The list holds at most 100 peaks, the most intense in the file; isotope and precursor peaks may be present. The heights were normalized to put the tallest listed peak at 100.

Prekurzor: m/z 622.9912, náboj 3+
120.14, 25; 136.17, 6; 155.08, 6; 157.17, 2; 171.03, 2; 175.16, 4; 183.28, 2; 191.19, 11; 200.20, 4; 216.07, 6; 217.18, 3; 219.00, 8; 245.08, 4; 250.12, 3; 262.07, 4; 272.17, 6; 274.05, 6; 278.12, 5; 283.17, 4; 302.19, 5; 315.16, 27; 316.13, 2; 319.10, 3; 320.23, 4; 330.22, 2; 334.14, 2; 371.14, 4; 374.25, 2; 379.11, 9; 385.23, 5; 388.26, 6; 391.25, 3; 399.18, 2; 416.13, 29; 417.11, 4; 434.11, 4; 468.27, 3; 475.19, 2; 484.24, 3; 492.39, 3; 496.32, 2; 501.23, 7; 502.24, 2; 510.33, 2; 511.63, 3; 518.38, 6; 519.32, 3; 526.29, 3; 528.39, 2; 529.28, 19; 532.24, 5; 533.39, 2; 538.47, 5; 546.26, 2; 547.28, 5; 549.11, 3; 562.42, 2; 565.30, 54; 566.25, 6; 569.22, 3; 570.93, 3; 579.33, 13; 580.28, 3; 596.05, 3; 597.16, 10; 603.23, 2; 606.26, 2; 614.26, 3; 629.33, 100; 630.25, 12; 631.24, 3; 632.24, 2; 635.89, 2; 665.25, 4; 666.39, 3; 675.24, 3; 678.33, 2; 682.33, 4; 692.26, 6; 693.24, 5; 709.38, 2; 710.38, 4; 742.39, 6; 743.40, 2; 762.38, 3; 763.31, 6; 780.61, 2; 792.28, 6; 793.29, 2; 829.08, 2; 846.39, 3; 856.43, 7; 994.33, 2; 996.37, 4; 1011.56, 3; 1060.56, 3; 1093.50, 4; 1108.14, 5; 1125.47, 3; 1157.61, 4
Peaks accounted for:
120.14	imm F
175.16	y1+
191.19	a2+
219.00	b2+
272.17	y2+
315.16	y5++
385.23	y3+
416.13	b4-H2O+
434.11	b4+
532.24	y4+
533.39	y4+ isotope
579.33	y10++
597.16	b5+
629.33	y5+
630.25	y5+ isotope
635.89	y11++
692.26	b6-H2O+
710.38	b6+
742.39	y6+
743.40	y6+ isotope
856.43	y7+
1060.56	y9+
1125.47	b10+
1157.61	y10+
Sequence: AFTNYLPGFNIPM(+15.99)LPR 99%
Chemical formula: C88H131N21O22S
Matched intensity: 47%
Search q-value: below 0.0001
Neutral mass: 1865.952 Da
Order taken from the database: A1-F2, T3-N4, G8-F9

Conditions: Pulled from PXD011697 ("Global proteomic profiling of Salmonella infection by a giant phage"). The sample is from Salmonella phage SPN3US. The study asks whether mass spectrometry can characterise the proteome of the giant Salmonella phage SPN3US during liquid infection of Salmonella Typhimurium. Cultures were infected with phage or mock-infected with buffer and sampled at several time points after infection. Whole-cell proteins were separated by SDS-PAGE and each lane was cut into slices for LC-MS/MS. Sample conditions: material: cells; medium: M9CA medium with glucose. Proteins were proteolysed with trypsin. Run on Orbitrap Fusion Lumos. Fragments were measured at unit resolution, so match them within 0.5 m/z.